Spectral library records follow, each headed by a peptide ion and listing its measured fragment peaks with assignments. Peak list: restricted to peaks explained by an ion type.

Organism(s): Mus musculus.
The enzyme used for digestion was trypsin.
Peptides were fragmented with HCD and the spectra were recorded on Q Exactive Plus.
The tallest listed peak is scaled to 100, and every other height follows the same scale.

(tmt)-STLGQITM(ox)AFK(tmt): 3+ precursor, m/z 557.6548
101.0711 6 imm(Q)
120.0806 7 imm(F)
186.0866 11 int. GQ
187.1436 3 int. TL-CO
191.0843 7 int. M(ox)A-CO
197.1277 10 int. TL-H2O
215.1382 5 int. TL
219.0790 3 int. M(ox)A
230.1693 34 cleaved tag
231.0790 5 int. TM(ox)-H2O
249.0894 12 int. TM(ox)
289.2061 2 a1
317.2013 8 b1
320.1266 5 int. TM(ox)A
376.2741 54 y1
390.2548 4 a2
400.2385 3 b2-H2O
418.2482 24 b2
503.3374 8 a3
513.3212 3 b3-H2O
523.3423 58 y2
531.3322 41 b3
536.3227 4 parent-CH4SO+++
588.3532 41 b4
594.3790 53 y3
677.4155 23 y4-CH4SO
688.4167 25 a5
698.3995 2 b5-H2O
716.4105 100 b5
741.4118 6 y4
778.4628 20 y5-CH4SO
801.4998 3 a6
829.4957 9 b6
842.4603 5 y5
891.5450 2 y6-CH4SO
912.5328 6 b7-H2O
930.5403 3 b7
Confidence in the match: near certain, 99%

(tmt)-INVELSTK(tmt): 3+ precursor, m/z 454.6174
102.0551 37 imm(E)
161.0915 3 int. ST-CO
171.0757 2 int. ST-H2O
173.1279 3 int. LS-CO
183.1125 2 int. LS-H2O
189.0868 2 int. ST
201.1228 3 int. LS
229.1175 1 int. VE
230.1599 3 y2-H2O++
230.1693 72 cleaved tag
239.1645 3 y2++
273.6748 3 y3-H2O++
315.2581 13 a1
343.2531 26 b1
376.2742 53 y1
429.3015 5 a2
457.2955 100 b2
459.3112 4 y2-H2O
477.3217 38 y2
528.3692 32 a3
546.3439 5 y3-H2O
556.3638 58 b3
564.3536 52 y3
657.4101 13 a4
677.4370 13 y4
685.4053 65 b4
798.4930 4 b5
Confidence in the match: near certain, 99%